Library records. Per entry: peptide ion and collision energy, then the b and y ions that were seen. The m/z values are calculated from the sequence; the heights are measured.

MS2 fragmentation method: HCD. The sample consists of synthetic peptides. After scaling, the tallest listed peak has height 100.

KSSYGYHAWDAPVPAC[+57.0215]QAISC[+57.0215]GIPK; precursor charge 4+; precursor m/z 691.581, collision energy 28
147.113 5 y1
244.166 56 y2
357.250 2 y3
387.713 2 y7²⁺
414.271 2 y4
447.709 1 b8²⁺
520.581 1 b14³⁺
540.749 2 b9²⁺
544.260 2 b15³⁺
567.276 5 y10²⁺
574.302 6 y5
597.603 2 b16³⁺
598.262 9 b10²⁺
633.781 34 b11²⁺
651.321 13 y12²⁺
661.334 30 y6
663.969 8 b18³⁺
682.307 31 b12²⁺
730.674 2 b20³⁺
731.841 100 b13²⁺
774.418 29 y7
780.367 5 b14²⁺
815.886 19 b15²⁺
823.373 2 b7
845.455 23 y8
894.410 4 b8
895.901 5 b16²⁺
959.931 3 b17²⁺
973.514 12 y9
995.449 11 b18²⁺
1051.991 4 b19²⁺
1080.490 3 b9
1095.507 2 b20²⁺
1133.544 6 y10
1195.517 3 b10
1204.033 4 b22²⁺
1266.554 6 b11
1301.634 2 y12
1462.675 6 b13

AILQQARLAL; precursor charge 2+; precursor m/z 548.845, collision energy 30
185.128 26 b2
203.139 8 y2
298.213 8 b3
336.214 3 y6²⁺
391.238 13 b7²⁺
426.271 26 b4
447.780 8 b8²⁺
483.298 28 b9²⁺
543.361 10 y5
671.420 100 y6
781.468 8 b7
799.478 15 y7
894.552 8 b8
912.562 15 y8

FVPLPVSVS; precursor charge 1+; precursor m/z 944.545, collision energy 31
247.144 14 b2
292.150 8 y3
344.197 18 b3
391.219 1 y4
457.281 5 b4
488.271 100 y5
554.334 2 b5
601.356 5 y6
653.402 2 b6
698.408 31 y7
740.434 4 b7
839.503 2 b8

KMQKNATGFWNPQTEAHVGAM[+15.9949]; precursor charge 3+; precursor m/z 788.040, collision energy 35
166.053 100 y1
237.090 26 y2
260.143 12 b2
294.112 28 y3
388.201 29 b3
393.180 39 y4
430.226 4 b8²⁺
503.761 10 b9²⁺
516.296 23 b4
528.743 93 y10²⁺
530.239 61 y5
596.800 13 b10²⁺
601.276 41 y6
630.339 7 b5
653.822 32 b11²⁺
701.376 13 b6
702.348 10 b12²⁺
730.319 23 y7
752.338 4 y13²⁺
766.377 4 b13²⁺
802.424 13 b7
831.367 78 y8
859.445 14 b8
959.425 12 y9
1006.514 45 b9
1056.478 75 y10
1170.521 7 y11
1192.593 12 b10
1306.636 19 b11

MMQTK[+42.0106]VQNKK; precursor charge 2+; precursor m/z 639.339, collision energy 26
147.113 28 y1
263.088 38 b2
275.208 12 y2
389.251 21 y3
391.147 34 b3
492.194 11 b4
508.298 100 y8²⁺
517.309 37 y4
573.819 86 y9²⁺
616.378 50 y5
662.300 19 b5
761.368 15 b6
786.483 39 y6
887.531 92 y7
889.427 4 b7
1003.470 3 b8
1015.589 77 y8
1131.565 13 b9
1146.630 13 y9

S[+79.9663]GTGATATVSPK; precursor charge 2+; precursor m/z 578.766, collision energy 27
147.113 5 y1
225.027 4 b2
244.166 42 y2
326.075 26 b3
331.198 48 y3
383.096 10 b4
430.266 7 y4
454.133 8 b5
466.756 4 y10²⁺
531.314 23 y5
555.181 2 b6
602.351 35 y6
703.398 95 y7
774.436 42 y8
831.457 100 y9
932.505 4 y10

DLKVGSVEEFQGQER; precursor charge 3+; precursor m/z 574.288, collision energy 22
175.119 5 y1
229.118 11 b2
304.162 8 y2
309.154 12 y5²⁺
357.213 4 b3
382.688 28 y6²⁺
414.727 12 b8²⁺
432.220 7 y3
447.209 8 y7²⁺
456.282 7 b4
479.248 24 b9²⁺
489.242 100 y4
511.731 6 y8²⁺
513.303 3 b5
552.782 12 b10²⁺
600.335 13 b6
616.812 12 b11²⁺
617.300 70 y5
633.291 2 y11²⁺
645.322 2 b12²⁺
682.826 2 y12²⁺
699.404 19 b7
746.873 10 y13²⁺
764.369 34 y6
773.873 2 b14²⁺
828.446 21 b8
893.411 18 y7
957.489 46 b9
1022.454 4 y8
1104.557 8 b10